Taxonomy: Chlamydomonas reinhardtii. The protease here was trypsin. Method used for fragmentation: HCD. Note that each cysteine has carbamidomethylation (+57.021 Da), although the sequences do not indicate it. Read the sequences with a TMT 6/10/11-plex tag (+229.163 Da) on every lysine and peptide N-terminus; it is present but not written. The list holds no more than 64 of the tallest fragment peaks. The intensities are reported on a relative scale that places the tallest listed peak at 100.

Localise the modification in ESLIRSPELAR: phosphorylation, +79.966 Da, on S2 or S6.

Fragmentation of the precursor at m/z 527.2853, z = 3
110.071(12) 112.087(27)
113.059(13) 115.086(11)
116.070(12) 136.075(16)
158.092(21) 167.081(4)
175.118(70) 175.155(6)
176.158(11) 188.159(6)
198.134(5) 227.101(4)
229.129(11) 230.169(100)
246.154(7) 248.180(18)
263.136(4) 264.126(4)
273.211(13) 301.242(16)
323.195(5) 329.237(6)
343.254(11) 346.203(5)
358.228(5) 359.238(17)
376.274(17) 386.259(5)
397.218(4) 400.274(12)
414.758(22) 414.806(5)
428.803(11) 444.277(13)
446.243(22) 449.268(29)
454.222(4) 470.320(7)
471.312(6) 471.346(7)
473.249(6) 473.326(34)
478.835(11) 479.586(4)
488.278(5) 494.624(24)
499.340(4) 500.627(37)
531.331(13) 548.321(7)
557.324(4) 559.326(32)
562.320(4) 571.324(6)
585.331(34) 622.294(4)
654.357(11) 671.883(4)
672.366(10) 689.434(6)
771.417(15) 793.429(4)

The observation of b5++ at 414.758, b2 at 446.243 and b3 at 559.326 is consistent with S6 and inconsistent with S2. ESLIRS(ph)PELAR, modified at S6.

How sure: 0.99
Fragment ions: 112.087 imm R-NH3; 158.092 y1-NH3; 175.118 y1; 229.129 y2-NH3; 230.169 cleaved tag; 246.154 y2; 359.238 y3; 414.758 b5++; 446.243 b2; 449.268 b6-H3PO4++; 488.278 y4; 494.624 p-H3PO4+++; 531.331 a3; 559.326 b3; 562.320 b8-H3PO4++; 585.331 y5; 654.357 y6-H3PO4